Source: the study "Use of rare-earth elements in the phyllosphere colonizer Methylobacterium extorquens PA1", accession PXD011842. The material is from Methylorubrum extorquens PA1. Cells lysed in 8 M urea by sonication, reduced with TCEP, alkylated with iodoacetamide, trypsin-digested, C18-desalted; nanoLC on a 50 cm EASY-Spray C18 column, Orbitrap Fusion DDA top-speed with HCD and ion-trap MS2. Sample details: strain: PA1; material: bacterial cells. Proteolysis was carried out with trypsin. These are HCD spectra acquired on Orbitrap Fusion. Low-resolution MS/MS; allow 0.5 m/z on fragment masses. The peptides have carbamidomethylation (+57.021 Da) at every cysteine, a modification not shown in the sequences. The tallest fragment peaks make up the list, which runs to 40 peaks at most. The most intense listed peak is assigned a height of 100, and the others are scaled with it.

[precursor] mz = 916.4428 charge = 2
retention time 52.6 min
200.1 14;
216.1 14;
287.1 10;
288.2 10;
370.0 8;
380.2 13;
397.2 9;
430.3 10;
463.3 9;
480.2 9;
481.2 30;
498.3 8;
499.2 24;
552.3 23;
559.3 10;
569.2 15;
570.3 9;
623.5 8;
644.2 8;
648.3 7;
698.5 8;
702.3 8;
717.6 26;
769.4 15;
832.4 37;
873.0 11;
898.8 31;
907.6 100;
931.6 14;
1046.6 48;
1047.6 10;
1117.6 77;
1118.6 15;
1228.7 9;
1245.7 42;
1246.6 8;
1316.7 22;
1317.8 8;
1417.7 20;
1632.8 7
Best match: QASQTAQADVDSAEAALR
Confidence: 0.99
Not ruled out: none in contention
Calculated monoisotopic mass: 1830.8708 Da; Error: +0.1 ppm; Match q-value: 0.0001
Peak annotations: b2 200.1, b3 287.1, b4-H2O 397.2, y4 430.3, b5-H2O 498.3, b5-NH3 499.2, y5 or a6 559.3, b6-H2O 569.2, y12++ 623.5, b7-NH3 698.5, b8-NH3 769.4, y8 832.4, prec-H2O++ 907.6, y9 931.6, y10 1046.6, y10 isotope 1047.6, y11 1117.6, y11 isotope 1118.6, y12 1245.7, y12 isotope 1246.6, y13 1316.7, y13 isotope 1317.8, y14 1417.7, y16 1632.8